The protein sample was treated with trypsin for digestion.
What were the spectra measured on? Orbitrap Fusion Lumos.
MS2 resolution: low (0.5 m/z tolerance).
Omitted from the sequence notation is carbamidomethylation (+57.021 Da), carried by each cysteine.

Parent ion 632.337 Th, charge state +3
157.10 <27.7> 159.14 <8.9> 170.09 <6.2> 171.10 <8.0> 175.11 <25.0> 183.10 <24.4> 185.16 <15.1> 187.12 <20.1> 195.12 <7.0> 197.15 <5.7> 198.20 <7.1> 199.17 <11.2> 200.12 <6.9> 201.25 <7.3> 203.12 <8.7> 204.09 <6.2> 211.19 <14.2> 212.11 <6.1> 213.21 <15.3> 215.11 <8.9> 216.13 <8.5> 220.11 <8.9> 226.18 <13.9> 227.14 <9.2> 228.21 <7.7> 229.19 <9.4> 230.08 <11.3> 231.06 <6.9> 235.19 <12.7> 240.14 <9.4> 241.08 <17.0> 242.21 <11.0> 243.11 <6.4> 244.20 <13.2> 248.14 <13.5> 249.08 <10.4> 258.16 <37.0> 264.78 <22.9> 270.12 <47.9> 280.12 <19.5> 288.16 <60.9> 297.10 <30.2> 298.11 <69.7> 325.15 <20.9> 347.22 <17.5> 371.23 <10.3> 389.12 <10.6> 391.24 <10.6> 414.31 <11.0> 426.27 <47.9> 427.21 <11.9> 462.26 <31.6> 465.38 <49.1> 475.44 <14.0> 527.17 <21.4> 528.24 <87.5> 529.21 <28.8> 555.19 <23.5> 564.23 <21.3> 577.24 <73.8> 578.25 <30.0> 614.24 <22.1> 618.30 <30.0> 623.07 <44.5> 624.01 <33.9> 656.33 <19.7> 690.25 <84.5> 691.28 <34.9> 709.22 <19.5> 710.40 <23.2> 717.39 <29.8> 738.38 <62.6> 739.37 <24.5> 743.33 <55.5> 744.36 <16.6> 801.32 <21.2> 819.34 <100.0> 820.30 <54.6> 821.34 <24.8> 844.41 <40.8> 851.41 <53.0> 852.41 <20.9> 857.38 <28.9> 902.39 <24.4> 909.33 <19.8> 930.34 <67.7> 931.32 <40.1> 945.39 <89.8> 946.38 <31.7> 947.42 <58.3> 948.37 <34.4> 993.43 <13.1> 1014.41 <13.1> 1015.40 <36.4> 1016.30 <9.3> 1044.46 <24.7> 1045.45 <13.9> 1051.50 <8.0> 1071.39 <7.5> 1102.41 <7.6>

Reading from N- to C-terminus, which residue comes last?
Arginine (R)

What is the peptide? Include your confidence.
PINPTSQIVTTSQPQQR
Probability: 0.99

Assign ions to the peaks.
y1-H2O+ (157.10); y1+ (175.11); a2+ (183.10); b2+ (211.19); y4++ (264.78); a3+ (297.10); b3+ (325.15); b8++ (426.27); y4+ (528.24); y4+ iso1 (529.21); b11++ (577.24); y5+ (656.33); b7+ (738.38); b7+ iso1 (739.37); y6+ (743.33); y6+ iso1 (744.36); y7+ (844.41); b8+ (851.41); b8+ iso1 (852.41); y8+ (945.39); y8+ iso1 (946.38); y9+ (1044.46); y9+ iso1 (1045.45); b10+ (1051.50)

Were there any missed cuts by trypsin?
None.

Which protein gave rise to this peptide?
Protein lin-54 homolog (LIN54, Q6MZP7), residues 419 to 435.

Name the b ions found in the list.
b2, b3, b7, b8, b10 and b11.